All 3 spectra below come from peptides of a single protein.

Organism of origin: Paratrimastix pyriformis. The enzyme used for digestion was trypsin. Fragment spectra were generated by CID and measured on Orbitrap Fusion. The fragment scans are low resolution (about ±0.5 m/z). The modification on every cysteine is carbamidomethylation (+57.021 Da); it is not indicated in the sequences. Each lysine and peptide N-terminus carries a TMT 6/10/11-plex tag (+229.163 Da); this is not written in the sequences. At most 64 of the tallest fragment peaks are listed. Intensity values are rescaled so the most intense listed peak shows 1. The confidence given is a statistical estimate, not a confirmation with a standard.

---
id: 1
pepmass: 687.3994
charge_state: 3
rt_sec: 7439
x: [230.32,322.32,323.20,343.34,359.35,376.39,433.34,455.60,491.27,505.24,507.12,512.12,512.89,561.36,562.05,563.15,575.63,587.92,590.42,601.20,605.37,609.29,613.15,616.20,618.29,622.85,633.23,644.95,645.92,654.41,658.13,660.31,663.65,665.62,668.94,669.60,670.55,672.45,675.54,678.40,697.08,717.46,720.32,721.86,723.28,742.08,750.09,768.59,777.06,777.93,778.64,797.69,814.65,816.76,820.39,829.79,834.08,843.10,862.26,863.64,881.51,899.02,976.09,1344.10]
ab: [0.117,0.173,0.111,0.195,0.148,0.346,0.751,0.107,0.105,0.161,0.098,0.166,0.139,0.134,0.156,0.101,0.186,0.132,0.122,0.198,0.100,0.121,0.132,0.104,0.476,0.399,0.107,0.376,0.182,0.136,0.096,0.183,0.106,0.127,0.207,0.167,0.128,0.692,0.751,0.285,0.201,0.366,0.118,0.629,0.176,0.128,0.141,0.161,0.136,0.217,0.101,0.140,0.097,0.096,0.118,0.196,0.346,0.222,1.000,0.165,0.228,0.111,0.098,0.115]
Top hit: LPSGLAITDM(ox)VVGQGK
Estimated confidence: confident
Labelled peaks:
343.34  b1
359.35  y5(2+) or y1-NH3
376.39  y1
433.34  y2
561.36  y3
590.42  y9(2+)
618.29  y4
622.85  b10(2+)
672.45  b11(2+)
717.46  y5
721.86  b12(2+)
768.59  b6
814.65  b14(2+)
816.76  y6
834.08  b15-H2O(2+)
843.10  b15(2+)
863.64  b7-H2O
881.51  b7

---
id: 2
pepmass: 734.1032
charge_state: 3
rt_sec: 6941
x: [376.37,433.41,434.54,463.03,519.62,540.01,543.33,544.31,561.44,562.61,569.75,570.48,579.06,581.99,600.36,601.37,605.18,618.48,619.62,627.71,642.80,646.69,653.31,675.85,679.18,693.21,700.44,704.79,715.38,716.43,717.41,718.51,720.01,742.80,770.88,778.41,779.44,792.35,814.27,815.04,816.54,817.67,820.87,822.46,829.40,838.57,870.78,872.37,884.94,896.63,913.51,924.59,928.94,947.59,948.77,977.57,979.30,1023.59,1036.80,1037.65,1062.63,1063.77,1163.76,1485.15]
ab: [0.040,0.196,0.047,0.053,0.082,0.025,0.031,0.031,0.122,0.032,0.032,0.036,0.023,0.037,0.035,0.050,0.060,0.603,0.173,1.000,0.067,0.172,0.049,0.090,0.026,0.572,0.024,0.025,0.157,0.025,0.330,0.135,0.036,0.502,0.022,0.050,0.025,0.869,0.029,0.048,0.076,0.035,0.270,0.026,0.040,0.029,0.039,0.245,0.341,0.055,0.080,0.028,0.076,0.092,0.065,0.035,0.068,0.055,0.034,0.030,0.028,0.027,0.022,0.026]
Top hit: RLPSGLAITDMVVGQGK
Estimated confidence: confident
Labelled peaks:
376.37  y1
433.41  y2
434.54  y2 iso1
463.03  b7(2+)
519.62  b8(2+)
561.44  y3
562.61  y3 iso1
601.37  y4-NH3
618.48  y4
619.62  y4 iso1
627.71  b10(2+)
693.21  b11(2+)
700.44  y5-NH3
717.41  y5
718.51  y5 iso1
742.80  b12(2+)
792.35  b13(2+)
816.54  y6
817.67  y6 iso1
820.87  b14(2+)
884.94  b15(2+)
896.63  a7
924.59  b7
947.59  y7
948.77  y7 iso1
1062.63  y8
1163.76  y9

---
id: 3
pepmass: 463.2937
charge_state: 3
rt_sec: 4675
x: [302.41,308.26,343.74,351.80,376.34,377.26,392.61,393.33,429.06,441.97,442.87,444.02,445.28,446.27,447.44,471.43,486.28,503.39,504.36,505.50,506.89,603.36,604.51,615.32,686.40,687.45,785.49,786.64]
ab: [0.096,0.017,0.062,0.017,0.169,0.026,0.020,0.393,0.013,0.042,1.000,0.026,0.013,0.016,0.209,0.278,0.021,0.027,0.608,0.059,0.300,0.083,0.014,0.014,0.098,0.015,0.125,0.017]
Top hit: SQVAAVVGAK
Estimated confidence: confident
Labelled peaks:
302.41  y4(2+)
343.74  b5(2+)
376.34  y1
377.26  y1 iso1
393.33  b6(2+)
442.87  b7(2+)
447.44  y2
471.43  b8(2+)
486.28  y3-H2O
504.36  y3
505.50  y3 iso1
506.89  b9(2+)
603.36  y4
604.51  y4 iso1
686.40  b5
687.45  b5 iso1
785.49  b6
786.64  b6 iso1

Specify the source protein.
peptidylprolyl isomerase (PAPYR_4128, A0ABQ8USL5).

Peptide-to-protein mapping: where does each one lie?
SQVAAVVGAK (428-437), RLPSGLAITDMVVGQGK (553-569), LPSGLAITDMVVGQGK (554-569).

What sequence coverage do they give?
That is 27 of 656 residues, so 4%.